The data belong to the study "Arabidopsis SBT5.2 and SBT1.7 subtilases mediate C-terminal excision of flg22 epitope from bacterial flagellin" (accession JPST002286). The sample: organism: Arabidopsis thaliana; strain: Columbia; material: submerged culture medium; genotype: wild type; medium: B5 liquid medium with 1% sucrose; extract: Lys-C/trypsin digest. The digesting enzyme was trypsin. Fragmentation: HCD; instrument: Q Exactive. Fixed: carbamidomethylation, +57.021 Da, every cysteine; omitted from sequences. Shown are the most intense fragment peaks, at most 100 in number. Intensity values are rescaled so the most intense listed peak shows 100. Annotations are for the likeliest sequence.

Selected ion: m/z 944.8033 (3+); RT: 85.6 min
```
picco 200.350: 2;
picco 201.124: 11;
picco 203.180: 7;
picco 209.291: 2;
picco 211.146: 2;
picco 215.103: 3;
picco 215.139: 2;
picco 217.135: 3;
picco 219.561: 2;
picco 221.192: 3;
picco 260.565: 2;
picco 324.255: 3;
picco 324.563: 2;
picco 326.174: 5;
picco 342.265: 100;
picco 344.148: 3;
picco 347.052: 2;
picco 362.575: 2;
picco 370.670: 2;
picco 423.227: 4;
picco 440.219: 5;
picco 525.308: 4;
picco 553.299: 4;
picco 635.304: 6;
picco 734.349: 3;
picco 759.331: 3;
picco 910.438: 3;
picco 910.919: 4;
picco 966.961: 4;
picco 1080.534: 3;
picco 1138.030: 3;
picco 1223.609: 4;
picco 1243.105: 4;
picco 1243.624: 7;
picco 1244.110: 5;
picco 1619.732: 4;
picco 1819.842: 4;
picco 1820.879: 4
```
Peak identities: y3 423.23, y5 635.30, y12 1619.73, y14 1819.84, y15 2+ 966.96, y17 2+ 1080.53, y18 2+ 1138.03, y20 2+ 1243.11, b2 201.12
Ranking:
1. SLFPLDNLLSLNYYDRICPDFEK - 0.90
Mods: only the fixed ones; Monoisotopic mass: 2831.3840 Da; Explained intensity: 18%; Backbone bonds with an ion: 9 of 22; Neutral mass: 2831.388 Da; Order not shown by the fragments: S1-L2, P4-L5, N7-L8, S10-L11, N12-C18, P19-D20, F21-K23